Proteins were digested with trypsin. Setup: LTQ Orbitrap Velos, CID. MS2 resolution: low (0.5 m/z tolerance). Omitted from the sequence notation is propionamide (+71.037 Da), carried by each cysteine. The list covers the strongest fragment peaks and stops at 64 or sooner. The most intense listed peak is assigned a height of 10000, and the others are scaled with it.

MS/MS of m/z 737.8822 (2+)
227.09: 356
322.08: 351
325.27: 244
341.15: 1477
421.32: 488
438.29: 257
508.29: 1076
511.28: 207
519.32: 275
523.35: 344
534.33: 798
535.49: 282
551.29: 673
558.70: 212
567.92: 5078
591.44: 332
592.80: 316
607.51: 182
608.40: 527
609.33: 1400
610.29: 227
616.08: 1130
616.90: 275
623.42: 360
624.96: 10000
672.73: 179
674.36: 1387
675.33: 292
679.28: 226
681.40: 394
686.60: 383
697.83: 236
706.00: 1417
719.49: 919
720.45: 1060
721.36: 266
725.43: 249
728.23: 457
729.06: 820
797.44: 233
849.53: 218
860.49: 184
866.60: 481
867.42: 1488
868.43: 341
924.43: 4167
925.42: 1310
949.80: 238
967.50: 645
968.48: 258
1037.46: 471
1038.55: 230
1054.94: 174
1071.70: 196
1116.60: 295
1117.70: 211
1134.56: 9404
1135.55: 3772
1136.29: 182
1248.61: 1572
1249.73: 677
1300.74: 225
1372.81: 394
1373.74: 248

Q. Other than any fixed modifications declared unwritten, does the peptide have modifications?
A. Yes - oxidation on M12.

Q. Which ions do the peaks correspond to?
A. y2 322.08, y4 508.29, y5 609.33, y7 867.42, y8 924.43, y9^2+ 519.32, y10 1134.56, y10^2+ 567.92, y11 1248.61, y11^2+ 624.96, y12^2+ 681.40, b2 227.09, b3 341.15, b4 438.29, b5 551.29, b6 608.40, b8 866.60, b9 967.50, b12 1300.74, y10-H2O 1116.60, y11-H2O^2+ 616.08, b5-NH3 534.33, b7-H2O 719.49, b7-NH3 720.45, a5 523.35, parent-H2O^2+ 729.06, b5-NH3 13C 535.49, y5 13C 610.29, y7 13C 868.43, y8 13C 925.42, b9 13C 968.48, y10-H2O 13C 1117.70, y10 13C 1135.55, y11 13C 1249.73

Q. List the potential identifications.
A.
  LLNPLGEETSVM[Oxidation]R (confident, 99%)

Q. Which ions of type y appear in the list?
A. y2, y4, y5, y7, y8, y9, y10, y11 and y12.

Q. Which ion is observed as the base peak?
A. For m/z 624.96, the assignment is y11^2+: the last 11 residues (NPLGEETSVMR), charge 2+.